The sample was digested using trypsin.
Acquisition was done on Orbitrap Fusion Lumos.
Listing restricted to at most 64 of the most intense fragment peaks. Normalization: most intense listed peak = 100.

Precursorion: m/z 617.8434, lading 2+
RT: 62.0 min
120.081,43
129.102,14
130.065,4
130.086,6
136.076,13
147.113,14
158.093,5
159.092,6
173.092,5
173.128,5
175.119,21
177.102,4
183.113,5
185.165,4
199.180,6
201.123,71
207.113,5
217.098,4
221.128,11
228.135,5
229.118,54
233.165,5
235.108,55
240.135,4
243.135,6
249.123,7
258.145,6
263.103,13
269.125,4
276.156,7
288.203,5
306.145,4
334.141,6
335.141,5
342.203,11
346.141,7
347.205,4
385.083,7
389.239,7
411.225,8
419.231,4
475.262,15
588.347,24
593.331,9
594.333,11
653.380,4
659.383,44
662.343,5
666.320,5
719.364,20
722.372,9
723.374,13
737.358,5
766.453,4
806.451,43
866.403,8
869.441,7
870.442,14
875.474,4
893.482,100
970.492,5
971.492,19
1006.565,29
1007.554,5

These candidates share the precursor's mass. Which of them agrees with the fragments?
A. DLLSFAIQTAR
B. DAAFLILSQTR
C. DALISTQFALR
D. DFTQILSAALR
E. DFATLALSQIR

A, that is, DLLSFAIQTAR. Counting the matched b and y ions gives 10 for A, 1 for B, 2 for C, 3 for D and 4 for E.

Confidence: firm, 99%
Assignments:
175.119	y1
347.205	y3
475.262	y4
588.347	y5
659.383	y6
806.451	y7
893.482	y8
1006.565	y9
229.118	b2
342.203	b3
158.093	y1-17
875.474	y8-18
411.225	b4-18
201.123	a2
173.092	internal TA
207.113	internal SF-28
217.098	internal SF-18
235.108	internal SF
306.145	internal SFA
419.231	internal LSFA
120.081	imm F